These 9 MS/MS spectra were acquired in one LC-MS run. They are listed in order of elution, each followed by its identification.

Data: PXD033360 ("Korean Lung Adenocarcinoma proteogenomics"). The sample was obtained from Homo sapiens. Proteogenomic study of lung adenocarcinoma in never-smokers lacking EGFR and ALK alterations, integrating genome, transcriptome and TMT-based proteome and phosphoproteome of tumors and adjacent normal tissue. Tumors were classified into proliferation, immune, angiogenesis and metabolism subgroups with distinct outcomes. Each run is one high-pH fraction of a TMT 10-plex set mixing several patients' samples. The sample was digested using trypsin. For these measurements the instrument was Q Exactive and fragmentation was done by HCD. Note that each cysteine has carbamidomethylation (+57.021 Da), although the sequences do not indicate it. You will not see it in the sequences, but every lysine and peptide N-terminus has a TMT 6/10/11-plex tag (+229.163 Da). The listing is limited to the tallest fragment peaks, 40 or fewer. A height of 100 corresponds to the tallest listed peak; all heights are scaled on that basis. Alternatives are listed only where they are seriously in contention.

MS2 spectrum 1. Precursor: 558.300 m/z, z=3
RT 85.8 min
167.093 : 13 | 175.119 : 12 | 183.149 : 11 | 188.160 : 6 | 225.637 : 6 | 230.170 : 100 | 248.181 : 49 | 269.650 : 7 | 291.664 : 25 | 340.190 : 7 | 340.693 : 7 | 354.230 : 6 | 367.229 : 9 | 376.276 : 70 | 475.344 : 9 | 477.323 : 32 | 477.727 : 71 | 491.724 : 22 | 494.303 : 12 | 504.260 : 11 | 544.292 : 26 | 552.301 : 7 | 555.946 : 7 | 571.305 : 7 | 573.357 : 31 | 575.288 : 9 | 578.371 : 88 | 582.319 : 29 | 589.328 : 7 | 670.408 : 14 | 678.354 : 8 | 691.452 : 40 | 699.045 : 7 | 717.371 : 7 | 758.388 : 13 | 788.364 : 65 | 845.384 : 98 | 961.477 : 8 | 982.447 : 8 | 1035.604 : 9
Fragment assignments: y(1) at 376.276; y(2) at 477.323; y(3) at 578.371; y(4) at 691.452; b(3) at 544.292; b(5) at 788.364; b(6) at 845.384; b(7) at 982.447; b(7)²⁺ at 491.724; p-H2O³⁺ at 552.301; intact tag at 230.170
Interpretation: EGQEN[Deamidated]GHITTK (secure, 98%)
Molecular formula: C65[13C]8H119N17[15N]2O25
Bond coverage: 7 of 10
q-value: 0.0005
From protein: Cation-independent mannose-6-phosphate receptor (IGF2R, P11717)
Taxon: Homo sapiens
Neutral mass: 1671.878 Da

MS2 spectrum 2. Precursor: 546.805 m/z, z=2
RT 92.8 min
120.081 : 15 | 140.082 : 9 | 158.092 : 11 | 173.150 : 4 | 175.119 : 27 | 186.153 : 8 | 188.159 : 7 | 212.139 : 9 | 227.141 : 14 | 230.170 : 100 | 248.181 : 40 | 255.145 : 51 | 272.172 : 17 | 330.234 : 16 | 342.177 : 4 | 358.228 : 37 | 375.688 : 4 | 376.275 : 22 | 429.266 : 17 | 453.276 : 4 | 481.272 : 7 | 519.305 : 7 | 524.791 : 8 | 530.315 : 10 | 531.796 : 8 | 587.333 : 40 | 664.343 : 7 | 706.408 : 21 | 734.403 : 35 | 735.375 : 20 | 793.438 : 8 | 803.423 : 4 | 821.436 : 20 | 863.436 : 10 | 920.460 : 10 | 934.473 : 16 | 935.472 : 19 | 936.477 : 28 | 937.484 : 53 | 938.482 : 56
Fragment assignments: y(1) at 175.119; y(2) at 272.172; y(6) at 664.343; y(7) at 735.375; b(1) at 358.228; b(2) at 429.266; b(3) at 530.315; b(4) at 587.333; b(5) at 734.403; b(6) at 821.436; y(1)-NH3 at 158.092; y(2)-NH3 at 255.145; y(3)-NH3 at 342.177; b(6)-H2O at 803.423; a(1) at 330.234; a(5) at 706.408; a(6) at 793.438; immonium F at 120.081; intact tag at 230.170
Interpretation: QATGFSPR (secure, 99%)
Molecular formula: C45[13C]4H78N13[15N]O14
Bond coverage: 7 of 7
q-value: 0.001
Neutral mass: 1091.595 Da

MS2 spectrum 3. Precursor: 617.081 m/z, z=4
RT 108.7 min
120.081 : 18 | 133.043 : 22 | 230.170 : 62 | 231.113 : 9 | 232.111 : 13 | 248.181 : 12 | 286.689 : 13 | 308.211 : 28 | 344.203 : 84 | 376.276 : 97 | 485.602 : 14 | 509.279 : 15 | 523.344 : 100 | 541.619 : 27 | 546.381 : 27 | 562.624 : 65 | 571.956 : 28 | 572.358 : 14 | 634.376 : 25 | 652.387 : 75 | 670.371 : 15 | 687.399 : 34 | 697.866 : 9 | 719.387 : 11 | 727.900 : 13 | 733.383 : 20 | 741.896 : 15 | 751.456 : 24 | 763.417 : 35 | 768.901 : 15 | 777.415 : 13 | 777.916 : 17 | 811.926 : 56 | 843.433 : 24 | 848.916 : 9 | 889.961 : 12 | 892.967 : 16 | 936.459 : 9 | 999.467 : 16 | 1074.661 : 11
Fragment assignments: y(1) at 376.276; y(2) at 523.344; y(3) at 652.387; y(4) at 751.456; b(3)²⁺ at 286.689; b(4) at 687.399; b(4)²⁺ at 344.203; b(12)²⁺ at 741.896; b(13)²⁺ at 777.415; b(14)³⁺ at 571.956; y(3)-H2O at 634.376; b(4)-NH3 at 670.371; b(11)-NH3²⁺ at 697.866; b(12)-NH3²⁺ at 733.383; b(13)-NH3²⁺ at 768.901; b(14)-NH3²⁺ at 848.916; immonium F at 120.081; immonium C(cam) at 133.043; intact tag at 230.170; b(13)²⁺ isotope at 777.916
Interpretation: SVRDPERPGTSAACVEFK via the M+1 peak (probable, 90%)
Molecular formula: C100[13C]8H176N28[15N]2O33S
Bond coverage: 8 of 17
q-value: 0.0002
From protein: Cartilage intermediate layer protein 2 (CILP2, Q8IUL8)
Taxon: Homo sapiens
Neutral mass: 2464.295 Da (M+1 peak)

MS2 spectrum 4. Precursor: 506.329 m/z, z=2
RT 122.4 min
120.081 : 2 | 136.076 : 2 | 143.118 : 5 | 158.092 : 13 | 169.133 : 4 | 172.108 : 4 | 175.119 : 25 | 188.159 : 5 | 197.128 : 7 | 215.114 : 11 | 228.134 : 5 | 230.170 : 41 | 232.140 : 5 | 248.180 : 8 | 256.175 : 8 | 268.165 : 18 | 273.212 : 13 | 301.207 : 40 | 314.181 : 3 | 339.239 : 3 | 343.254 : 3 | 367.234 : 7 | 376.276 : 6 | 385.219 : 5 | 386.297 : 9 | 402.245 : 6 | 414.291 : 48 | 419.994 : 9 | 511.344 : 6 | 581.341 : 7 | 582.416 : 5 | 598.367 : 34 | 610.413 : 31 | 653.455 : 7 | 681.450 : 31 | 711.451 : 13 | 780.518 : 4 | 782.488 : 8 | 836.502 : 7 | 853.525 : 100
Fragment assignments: y(1) at 175.119; y(2) at 232.140; y(4) at 402.245; y(6) at 598.367; y(7) at 711.451; b(1) at 301.207; b(2) at 414.291; b(3) at 511.344; b(4) at 610.413; b(5) at 681.450; b(6) at 780.518; y(1)-NH3 at 158.092; y(2)-NH3 at 215.114; y(3)-NH3 at 314.181; y(4)-NH3 at 385.219; y(6)-NH3 at 581.341; a(1) at 273.212; a(2) at 386.297; a(4) at 582.416; a(5) at 653.455; int(PV-CO) at 169.133; int(PV) at 197.128; int(AVG) at 228.134; int(PVA) at 268.165; int(PVAV) at 367.234; intact tag at 230.170
Interpretation: ALPVAVGR (secure, 99%)
Molecular formula: C43[13C]4H83N12[15N]O11
Bond coverage: 7 of 7
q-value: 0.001
From protein: IgGFc-binding protein (FCGBP, Q9Y6R7)
Taxon: Homo sapiens
Neutral mass: 1010.643 Da

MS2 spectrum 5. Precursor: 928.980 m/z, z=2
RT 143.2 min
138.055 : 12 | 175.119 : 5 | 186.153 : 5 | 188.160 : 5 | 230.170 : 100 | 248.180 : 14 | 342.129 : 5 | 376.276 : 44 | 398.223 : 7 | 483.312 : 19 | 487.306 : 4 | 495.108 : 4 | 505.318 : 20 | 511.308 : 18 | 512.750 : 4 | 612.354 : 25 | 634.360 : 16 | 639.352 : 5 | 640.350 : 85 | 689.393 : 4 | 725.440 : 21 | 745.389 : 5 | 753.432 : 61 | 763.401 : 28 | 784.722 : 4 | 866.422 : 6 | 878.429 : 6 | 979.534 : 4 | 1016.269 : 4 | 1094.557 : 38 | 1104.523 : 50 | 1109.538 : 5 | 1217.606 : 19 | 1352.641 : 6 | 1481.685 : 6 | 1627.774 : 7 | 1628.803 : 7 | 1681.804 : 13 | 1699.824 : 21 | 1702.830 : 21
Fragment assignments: y(1) at 376.276; y(2) at 505.318; y(3) at 634.360; y(4) at 763.401; y(5) at 878.429; y(7) at 1104.523; y(8) at 1217.606; b(2) at 398.223; b(3) at 511.308; b(4) at 640.350; b(5) at 753.432; b(7) at 979.534; b(8) at 1094.557; b(10) at 1352.641; b(11) at 1481.685; y(2)-H2O at 487.306; y(4)-H2O at 745.389; a(3) at 483.312; a(4) at 612.354; a(5) at 725.440; int(PED) at 342.129; intact tag at 230.170
Interpretation: E[Dehydrated]GLELPEDEEEK (probable, 85%)
Molecular formula: C75[13C]8H131N15[15N]2O30
Bond coverage: 9 of 11
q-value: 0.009
Neutral mass: 1855.945 Da

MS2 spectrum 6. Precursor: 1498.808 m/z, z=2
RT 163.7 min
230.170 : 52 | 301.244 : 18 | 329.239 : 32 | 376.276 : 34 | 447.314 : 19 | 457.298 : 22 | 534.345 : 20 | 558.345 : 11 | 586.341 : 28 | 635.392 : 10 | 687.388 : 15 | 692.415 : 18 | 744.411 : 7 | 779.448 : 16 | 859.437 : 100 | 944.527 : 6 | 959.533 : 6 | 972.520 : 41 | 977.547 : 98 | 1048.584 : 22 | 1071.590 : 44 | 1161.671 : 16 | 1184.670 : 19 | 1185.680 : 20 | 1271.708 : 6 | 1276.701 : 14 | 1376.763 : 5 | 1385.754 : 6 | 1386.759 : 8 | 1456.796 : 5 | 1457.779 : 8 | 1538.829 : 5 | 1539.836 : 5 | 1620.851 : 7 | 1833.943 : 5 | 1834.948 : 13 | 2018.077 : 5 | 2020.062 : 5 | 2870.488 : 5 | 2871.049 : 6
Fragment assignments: y(1) at 376.276; y(2) at 447.314; y(3) at 534.345; y(4) at 635.392; y(5) at 692.415; y(6) at 779.448; y(8) at 977.547; y(9) at 1048.584; y(10) at 1161.671; y(11) at 1276.701; y(13) at 1538.829; b(1) at 329.239; b(2) at 457.298; b(3) at 586.341; b(4) at 687.388; b(5) at 744.411; b(6) at 859.437; b(7) at 972.520; b(8) at 1071.590; b(9) at 1184.670; b(10) at 1271.708; b(11) at 1385.754; b(12) at 1456.796; b(15) at 1833.943; b(17) at 2018.077; y(8)-H2O at 959.533; a(1) at 301.244; a(3) at 558.345; a(7) at 944.527; intact tag at 230.170; b(9) isotope at 1185.680; b(11) isotope at 1386.759; y(13) isotope at 1539.836; b(15) isotope at 1834.948
Interpretation: VQETGDIVISNAYVDLAPTSGTSAK via the M+2 peak (secure, 99%)
Molecular formula: C125[13C]8H218N30[15N]2O45
Bond coverage: 22 of 24
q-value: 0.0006
From protein: Peroxisomal multifunctional enzyme type 2 (HSD17B4, P51659)
Taxon: Homo sapiens
Neutral mass: 2995.601 Da (M+2 peak)

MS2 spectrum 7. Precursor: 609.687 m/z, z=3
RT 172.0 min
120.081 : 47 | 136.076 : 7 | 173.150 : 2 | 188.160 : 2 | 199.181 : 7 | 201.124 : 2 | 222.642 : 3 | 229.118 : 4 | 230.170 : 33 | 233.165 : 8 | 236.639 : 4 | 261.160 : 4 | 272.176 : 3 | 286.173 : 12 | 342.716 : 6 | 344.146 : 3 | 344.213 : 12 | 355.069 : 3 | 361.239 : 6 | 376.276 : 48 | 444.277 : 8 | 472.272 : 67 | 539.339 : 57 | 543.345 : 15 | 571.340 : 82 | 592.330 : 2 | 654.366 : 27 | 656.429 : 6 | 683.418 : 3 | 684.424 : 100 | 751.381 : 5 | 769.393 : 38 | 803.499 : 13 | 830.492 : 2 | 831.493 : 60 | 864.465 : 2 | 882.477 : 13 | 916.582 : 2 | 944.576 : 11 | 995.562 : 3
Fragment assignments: y(1) at 376.276; y(2) at 539.339; y(3) at 654.366; y(4) at 769.393; y(5) at 882.477; y(6) at 995.562; b(1) at 344.213; b(2) at 472.272; b(3) at 571.340; b(4) at 684.424; b(5) at 831.493; b(6) at 944.576; y(4)-H2O at 751.381; y(5)-H2O at 864.465; a(2) at 444.277; a(3) at 543.345; a(4) at 656.429; a(5) at 803.499; a(6) at 916.582; int(LD-CO) at 201.124; int(LD) at 229.118; int(LF-CO) at 233.165; int(LF) at 261.160; int(LDD) at 344.146; immonium F at 120.081; immonium Y at 136.076; intact tag at 230.170
Interpretation: NQVLFLLDDYK via the M+1 peak (secure, 99%)
Molecular formula: C80[13C]8H138N16[15N]2O23
Bond coverage: 10 of 10
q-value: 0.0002
From protein: Baculoviral IAP repeat-containing protein 1 (NAIP, Q13075)
Taxon: Homo sapiens
Neutral mass: 1826.039 Da (M+1 peak)

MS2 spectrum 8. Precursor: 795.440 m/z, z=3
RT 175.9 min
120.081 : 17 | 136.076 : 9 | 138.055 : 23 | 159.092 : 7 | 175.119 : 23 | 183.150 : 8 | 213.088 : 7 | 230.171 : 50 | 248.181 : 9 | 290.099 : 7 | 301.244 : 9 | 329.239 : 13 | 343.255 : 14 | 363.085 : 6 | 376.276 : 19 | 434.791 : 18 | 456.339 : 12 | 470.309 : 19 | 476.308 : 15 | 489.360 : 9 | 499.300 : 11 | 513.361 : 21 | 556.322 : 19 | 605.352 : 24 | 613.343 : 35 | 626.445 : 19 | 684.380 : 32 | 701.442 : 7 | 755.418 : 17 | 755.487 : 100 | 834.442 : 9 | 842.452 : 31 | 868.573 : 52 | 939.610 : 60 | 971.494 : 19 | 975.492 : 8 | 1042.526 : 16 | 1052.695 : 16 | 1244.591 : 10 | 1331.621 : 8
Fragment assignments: y(1) at 175.119; y(5) at 499.300; y(6) at 556.322; y(7) at 613.343; y(8) at 684.380; y(9) at 755.418; y(10) at 842.452; y(11) at 971.494; y(12) at 1042.526; y(14) at 1244.591; y(15) at 1331.621; b(1) at 343.255; b(2) at 456.339; b(3) at 513.361; b(4) at 626.445; b(5) at 755.487; b(6) at 868.573; b(7) at 939.610; b(8) at 1052.695; int(SSD) at 290.099; intact tag at 230.171
Interpretation: LLGLELALSSDAESAAGGPAGVR via the M+1 peak (secure, 99%)
Molecular formula: C100[13C]4H176N27[15N]O35
Bond coverage: 18 of 22
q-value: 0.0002
From protein: Microtubule cross-linking factor 2 (MTCL2, O94964)
Taxon: Homo sapiens
Neutral mass: 2383.298 Da (M+1 peak)

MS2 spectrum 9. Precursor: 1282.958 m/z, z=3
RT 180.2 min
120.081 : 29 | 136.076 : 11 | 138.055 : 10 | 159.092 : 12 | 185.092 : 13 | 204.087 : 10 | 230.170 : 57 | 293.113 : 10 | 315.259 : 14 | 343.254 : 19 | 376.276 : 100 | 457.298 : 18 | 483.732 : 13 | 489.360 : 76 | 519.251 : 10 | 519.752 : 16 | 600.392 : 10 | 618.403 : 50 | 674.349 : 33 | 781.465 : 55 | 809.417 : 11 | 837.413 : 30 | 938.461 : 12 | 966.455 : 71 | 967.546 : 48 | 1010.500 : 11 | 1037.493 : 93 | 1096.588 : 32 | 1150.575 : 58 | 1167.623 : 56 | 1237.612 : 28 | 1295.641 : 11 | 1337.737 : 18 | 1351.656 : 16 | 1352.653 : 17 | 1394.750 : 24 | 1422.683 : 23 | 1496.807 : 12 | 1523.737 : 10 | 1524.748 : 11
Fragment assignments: y(1) at 376.276; y(2) at 489.360; y(3) at 618.403; y(4) at 781.465; y(5) at 967.546; y(6) at 1096.588; y(7) at 1167.623; y(9) at 1337.737; y(10) at 1394.750; b(1) at 343.254; b(2) at 457.298; b(4) at 674.349; b(5) at 837.413; b(6) at 966.455; b(7) at 1037.493; b(8) at 1150.575; b(9) at 1237.612; b(11) at 1351.656; b(12) at 1422.683; b(13) at 1523.737; y(3)-H2O at 600.392; a(1) at 315.259; a(5) at 809.417; a(6) at 938.461; int(YE) at 293.113; immonium F at 120.081; immonium Y at 136.076; immonium W at 159.092; intact tag at 230.170; b(11) isotope at 1352.653; b(13) isotope at 1524.748
Interpretation: INGCYEALSGGATTEGFEDFTGGIAEWYELK via the M+3 peak (secure, 99%)
Molecular formula: C167[13C]8H257N37[15N]2O56S
Bond coverage: 20 of 30
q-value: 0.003
From protein: Calpain-2 catalytic subunit (CAPN2, P17655)
Taxon: Homo sapiens
Neutral mass: 3845.852 Da (M+3 peak)